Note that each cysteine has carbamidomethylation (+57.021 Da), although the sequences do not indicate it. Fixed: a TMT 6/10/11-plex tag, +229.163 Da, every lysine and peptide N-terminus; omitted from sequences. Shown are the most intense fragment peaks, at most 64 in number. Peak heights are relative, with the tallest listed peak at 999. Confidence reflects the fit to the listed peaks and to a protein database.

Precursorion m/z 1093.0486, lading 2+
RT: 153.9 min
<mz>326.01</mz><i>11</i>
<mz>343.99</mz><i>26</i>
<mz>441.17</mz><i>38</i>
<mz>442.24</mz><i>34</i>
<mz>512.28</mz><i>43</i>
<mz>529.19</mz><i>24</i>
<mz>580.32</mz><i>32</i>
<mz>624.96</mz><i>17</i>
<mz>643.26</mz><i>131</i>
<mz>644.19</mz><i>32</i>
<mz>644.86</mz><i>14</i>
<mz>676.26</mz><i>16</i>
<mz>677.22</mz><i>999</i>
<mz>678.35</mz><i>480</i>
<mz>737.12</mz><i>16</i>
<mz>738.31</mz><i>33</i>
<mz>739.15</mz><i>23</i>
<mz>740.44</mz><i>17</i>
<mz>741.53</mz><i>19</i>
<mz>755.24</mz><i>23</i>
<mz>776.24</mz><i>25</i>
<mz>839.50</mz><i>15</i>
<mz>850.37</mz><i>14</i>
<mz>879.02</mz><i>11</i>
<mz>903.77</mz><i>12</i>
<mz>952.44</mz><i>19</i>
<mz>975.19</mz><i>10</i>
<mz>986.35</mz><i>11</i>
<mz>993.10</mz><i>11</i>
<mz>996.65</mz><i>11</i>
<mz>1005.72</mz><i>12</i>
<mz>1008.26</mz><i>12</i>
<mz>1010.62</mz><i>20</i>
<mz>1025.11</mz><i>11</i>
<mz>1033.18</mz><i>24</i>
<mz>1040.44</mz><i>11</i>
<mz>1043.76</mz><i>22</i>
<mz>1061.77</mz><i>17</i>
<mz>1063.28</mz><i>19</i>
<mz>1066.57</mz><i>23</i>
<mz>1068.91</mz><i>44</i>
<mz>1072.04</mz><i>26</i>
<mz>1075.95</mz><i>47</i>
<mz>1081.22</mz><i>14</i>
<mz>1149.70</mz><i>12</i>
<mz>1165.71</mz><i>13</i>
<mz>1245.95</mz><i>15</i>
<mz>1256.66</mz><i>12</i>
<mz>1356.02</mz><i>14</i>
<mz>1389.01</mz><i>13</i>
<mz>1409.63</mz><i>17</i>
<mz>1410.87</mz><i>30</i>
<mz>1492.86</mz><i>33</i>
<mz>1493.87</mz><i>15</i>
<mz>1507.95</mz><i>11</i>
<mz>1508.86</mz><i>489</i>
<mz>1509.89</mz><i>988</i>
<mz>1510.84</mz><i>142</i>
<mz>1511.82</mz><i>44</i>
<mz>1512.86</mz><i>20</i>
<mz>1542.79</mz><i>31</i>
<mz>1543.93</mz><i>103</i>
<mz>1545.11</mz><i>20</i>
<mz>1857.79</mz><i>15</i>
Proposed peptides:
1. VLSNPPPCSEVVPPMDAF | 90%
Theoretical neutral mass: 2184.0798 Da; Precursor error: +1.3 ppm; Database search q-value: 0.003; Source protein: Dolichyl-diphosphooligosaccharide--protein glycosyltransferase 48 kDa subunit (PAPYR_4005, A0ABQ8UM99); Residues: 248-265; Organism: Paratrimastix pyriformis; Measured neutral mass: 2184.083 Da; Cleavage: one end was not made by the enzyme; Residues whose order the peaks leave open: V1-S3, P5-V11, P14-F18
Fragment assignments:
512.28	b3-NH3+
529.19	b3+
580.32	y5+
643.26	b4+
644.19	b4+ isotope
677.22	y6+
678.35	y6+ isotope
776.24	y7+
1066.57	a8+
1508.86	b12+
1542.79	y14+

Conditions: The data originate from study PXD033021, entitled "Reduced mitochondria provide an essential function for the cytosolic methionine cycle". This one is from Paratrimastix pyriformis. The sample: material: cells; tmt channels: differential centrifugation subcellular fractions (LOPIT). Digestion was done with trypsin. Data were collected with CID fragmentation on Orbitrap Fusion. Fragment m/z values are accurate only to about 0.5.